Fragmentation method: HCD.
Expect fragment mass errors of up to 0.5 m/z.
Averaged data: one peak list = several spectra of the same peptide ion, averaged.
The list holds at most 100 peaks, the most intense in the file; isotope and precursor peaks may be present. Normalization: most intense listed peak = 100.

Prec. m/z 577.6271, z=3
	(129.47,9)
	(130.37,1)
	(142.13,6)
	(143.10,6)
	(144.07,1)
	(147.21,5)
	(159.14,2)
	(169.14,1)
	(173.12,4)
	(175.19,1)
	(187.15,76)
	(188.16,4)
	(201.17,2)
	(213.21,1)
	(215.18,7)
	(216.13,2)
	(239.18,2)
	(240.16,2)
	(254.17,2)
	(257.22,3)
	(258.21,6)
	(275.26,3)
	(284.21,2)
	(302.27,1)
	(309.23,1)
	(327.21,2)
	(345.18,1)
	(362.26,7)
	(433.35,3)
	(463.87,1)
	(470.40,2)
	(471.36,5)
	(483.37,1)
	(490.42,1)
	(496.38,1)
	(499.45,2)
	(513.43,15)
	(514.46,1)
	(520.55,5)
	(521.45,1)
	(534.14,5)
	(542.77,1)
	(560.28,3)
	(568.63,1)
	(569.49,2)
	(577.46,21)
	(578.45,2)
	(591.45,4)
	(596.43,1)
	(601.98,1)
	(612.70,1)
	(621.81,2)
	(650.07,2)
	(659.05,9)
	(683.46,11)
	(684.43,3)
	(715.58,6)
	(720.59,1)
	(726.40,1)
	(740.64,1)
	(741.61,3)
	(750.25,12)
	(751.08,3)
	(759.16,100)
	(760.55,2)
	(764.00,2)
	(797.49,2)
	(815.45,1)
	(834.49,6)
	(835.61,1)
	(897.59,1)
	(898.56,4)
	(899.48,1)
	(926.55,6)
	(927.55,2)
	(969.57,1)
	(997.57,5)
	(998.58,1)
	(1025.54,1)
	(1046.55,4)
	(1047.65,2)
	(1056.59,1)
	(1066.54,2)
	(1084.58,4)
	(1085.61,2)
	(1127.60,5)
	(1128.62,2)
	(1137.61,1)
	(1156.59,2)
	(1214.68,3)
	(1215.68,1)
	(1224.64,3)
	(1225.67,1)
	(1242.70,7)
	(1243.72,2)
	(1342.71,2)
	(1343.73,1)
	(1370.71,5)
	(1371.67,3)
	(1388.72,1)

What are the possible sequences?
TISINRPDGGEASASQK
Probability correct: 0.99
Other possibilities: -

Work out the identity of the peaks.
mz,ion
147.21,y1
187.15,a2
215.18,b2
257.22,y2-H2O
258.21,y2-NH3
275.26,y2
362.26,y3
433.35,y4
591.45,y6
659.05,y13(2+)
715.58,y14(2+)
750.25,y15-H2O(2+) or y15-NH3(2+)
759.16,y15(2+)
834.49,y9
835.61,y9+i
1046.55,y11
1047.65,y11+i

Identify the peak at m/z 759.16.
m/z 759.16 is identified as y15(2+), representing the last 15 residues (SINRPDGGEASASQK), charge 2+.

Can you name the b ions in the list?
b2.

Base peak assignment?
m/z 759.16 represents y15(2+), namely the last 15 residues (SINRPDGGEASASQK), charge 2+.

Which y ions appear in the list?
y1, y2, y3, y4, y6, y9, y11, y13, y14 and y15.